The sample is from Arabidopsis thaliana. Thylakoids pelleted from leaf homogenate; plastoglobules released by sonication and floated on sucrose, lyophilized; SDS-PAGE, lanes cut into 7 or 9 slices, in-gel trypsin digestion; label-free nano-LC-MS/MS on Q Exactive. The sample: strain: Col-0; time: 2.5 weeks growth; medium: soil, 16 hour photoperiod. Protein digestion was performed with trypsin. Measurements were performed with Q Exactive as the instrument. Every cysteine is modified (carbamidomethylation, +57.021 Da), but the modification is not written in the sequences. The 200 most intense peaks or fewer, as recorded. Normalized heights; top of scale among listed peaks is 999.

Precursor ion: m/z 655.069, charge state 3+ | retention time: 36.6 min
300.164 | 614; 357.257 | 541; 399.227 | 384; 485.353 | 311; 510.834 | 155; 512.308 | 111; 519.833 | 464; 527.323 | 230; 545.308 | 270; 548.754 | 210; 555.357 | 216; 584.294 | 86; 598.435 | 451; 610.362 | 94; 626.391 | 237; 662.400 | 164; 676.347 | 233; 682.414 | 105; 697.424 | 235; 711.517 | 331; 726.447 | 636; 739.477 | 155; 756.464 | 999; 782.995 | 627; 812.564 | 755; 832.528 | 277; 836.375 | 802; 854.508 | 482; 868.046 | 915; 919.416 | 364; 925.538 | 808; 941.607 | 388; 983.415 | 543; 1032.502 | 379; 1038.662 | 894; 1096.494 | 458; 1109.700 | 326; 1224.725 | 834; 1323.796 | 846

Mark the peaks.
- y3, 357.257
- y4, 485.353
- y5, 598.435
- y6, 711.517
- y7, 812.564
- y8, 941.607
- y9, 1038.662
- y9 2+, 519.833
- y10, 1109.700
- y10 2+, 555.357
- y11, 1224.725
- y12, 1323.796
- y12 2+, 662.400
- y13 2+, 726.447
- y14 2+, 782.995
- y15 2+, 832.528
- y16 2+, 868.046
- b4, 399.227
- b5, 512.308
- b7, 739.477
- b8, 854.508
- b9, 925.538
- y9-H2O 2+, 510.834
- PETLLK internal, 682.414

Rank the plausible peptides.
DLAVLKVDAPETLLKPIK (99%)

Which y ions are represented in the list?
y3, y4, y5, y6, y7, y8, y9, y10, y11, y12, y13, y14, y15 and y16.

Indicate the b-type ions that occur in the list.
b4, b5, b7, b8 and b9.

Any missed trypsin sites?
1, on the C-terminal side of K6.

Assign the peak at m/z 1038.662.
The peak at m/z 1038.662 is assigned to y9, which represents the last 9 residues (PETLLKPIK), charge 1+.